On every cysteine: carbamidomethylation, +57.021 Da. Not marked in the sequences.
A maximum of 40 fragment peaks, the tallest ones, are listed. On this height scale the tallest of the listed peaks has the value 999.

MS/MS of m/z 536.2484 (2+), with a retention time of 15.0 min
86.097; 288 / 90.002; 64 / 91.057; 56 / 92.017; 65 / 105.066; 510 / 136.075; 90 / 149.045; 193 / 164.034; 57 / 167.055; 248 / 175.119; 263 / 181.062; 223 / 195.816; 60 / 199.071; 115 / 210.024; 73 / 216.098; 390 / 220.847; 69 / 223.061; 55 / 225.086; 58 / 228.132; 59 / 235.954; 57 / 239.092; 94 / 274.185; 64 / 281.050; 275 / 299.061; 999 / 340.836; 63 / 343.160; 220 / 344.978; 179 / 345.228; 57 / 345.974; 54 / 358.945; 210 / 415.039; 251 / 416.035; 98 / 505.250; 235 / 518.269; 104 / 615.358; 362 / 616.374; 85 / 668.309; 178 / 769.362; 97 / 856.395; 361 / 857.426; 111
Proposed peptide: SQSTYCAVR
ID confidence: 99%
Modified residues: only the fixed ones
Calculated mass: 1070.4815 Da
Precursor error: +0.7 ppm
Explained intensity: 26%
Cleavages seen: 7 of 8
Organism: Streptococcus pneumoniae
Measured neutral mass: 1070.482 Da
Labelled peaks: y1 +R 175.119; y2 +V 274.185; y3 +A 345.228; y4 +C 505.250; y5 +Y 668.309; y6 +T 769.362; y7 +S 856.395; b2 +SQ 216.098; b2-NH3 199.071; imm(Y) 136.075

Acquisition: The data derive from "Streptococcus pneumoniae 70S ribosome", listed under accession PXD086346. The sample was sourced from Streptococcus pneumoniae TIGR4. Experimental condition: strain: TIGR4; material: purified 70S ribosome; genotype: wild type; extract: in-gel trypsin digest, three gel slices. Proteolysis: trypsin. Measurements were performed with Q Exactive HF as the instrument.